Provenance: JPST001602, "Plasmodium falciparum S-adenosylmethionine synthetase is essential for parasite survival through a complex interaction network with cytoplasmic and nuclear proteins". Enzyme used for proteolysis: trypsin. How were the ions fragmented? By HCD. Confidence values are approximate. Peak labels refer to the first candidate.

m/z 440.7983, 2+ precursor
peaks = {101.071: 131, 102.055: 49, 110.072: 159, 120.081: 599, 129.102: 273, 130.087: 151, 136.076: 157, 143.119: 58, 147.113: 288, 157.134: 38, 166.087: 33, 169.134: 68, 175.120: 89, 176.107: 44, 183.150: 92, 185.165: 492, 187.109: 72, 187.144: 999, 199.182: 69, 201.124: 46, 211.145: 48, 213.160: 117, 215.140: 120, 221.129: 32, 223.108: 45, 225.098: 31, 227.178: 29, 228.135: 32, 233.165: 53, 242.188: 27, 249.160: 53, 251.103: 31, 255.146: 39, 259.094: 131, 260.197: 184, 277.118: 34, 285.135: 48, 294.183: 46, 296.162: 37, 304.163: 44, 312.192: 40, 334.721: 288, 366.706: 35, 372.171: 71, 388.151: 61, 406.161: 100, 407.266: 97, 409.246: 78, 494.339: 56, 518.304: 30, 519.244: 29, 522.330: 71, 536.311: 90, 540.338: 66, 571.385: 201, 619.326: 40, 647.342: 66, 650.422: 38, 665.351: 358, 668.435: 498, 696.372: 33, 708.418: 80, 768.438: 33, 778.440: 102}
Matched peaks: [(147.113, "y1+"), (260.197, "y2+"), (571.385, "y5+"), (668.435, "y6+"), (334.721, "y6++"), (213.160, "b2+"), (407.266, "b4+"), (129.102, "y1-H2O+"), (130.087, "y1-NH3+"), (242.188, "y2-H2O+"), (650.422, "y6-H2O+"), (185.165, "a2+"), (294.183, "internal-PTL-H2O"), (296.162, "internal-PPT"), (312.192, "internal-PTL"), (409.246, "internal-IPPT"), (522.330, "internal-PPTLL")]
Peptide call: VIPPTLLK, probability 98%
Monoisotopic mass: 879.5793 Da
Precursor error: +3.1 ppm
Share of listed intensity explained: 38%
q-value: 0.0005
Neutral mass: 879.582 Da